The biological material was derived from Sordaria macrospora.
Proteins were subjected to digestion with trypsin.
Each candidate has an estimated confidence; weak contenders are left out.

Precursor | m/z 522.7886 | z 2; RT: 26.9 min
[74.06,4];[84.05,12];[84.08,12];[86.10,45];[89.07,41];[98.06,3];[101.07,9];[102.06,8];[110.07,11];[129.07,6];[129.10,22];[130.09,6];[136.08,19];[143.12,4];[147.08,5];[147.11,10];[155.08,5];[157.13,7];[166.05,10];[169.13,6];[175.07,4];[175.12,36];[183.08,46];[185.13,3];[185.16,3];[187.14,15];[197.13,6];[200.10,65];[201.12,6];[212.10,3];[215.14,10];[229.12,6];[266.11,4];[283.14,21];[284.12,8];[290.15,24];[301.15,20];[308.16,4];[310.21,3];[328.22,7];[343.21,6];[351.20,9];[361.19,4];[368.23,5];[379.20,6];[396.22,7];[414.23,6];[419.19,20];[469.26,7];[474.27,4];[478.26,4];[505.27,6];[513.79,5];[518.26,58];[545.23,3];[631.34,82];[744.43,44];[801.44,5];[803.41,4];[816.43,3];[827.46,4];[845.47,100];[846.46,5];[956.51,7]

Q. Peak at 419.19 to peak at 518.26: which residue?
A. The gap equals 99.07 and corresponds to valine (V), which has a residue mass of 99.07.

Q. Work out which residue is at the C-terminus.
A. Arginine, R.

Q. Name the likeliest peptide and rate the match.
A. AQTLLVEDR
Certainty: 0.99

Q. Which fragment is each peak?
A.
74.06	imm(T)
84.05	imm(E-H2O)
86.10	imm(L/I)
101.07	imm(Q)
102.06	imm(E)
175.12	y1
183.08	b2-NH3
187.14	int. TL-CO
197.13	int. TL-H2O
200.10	b2
201.12	int. VE-CO
215.14	int. TL
229.12	int. VE
283.14	b3-H2O
284.12	b3-NH3
290.15	y2
301.15	b3
310.21	int. TLL-H2O
328.22	int. TLL
396.22	b4-H2O
414.23	b4
419.19	y3
478.26	y8-H2O 2+
513.79	prec-H2O 2+
518.26	y4
631.34	y5
744.43	y6
827.46	y7-H2O
845.47	y7

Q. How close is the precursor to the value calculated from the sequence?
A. By calculation the m/z is 522.7878, which means an error of +1.5 ppm.

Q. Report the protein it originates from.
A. Protein transport protein SEC24 (SMACR_03493, A0A8S8ZGI0), residues 916 to 924.

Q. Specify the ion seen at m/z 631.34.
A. The ion y5 accounts for m/z 631.34: the last 5 residues (LVEDR), charge 1+.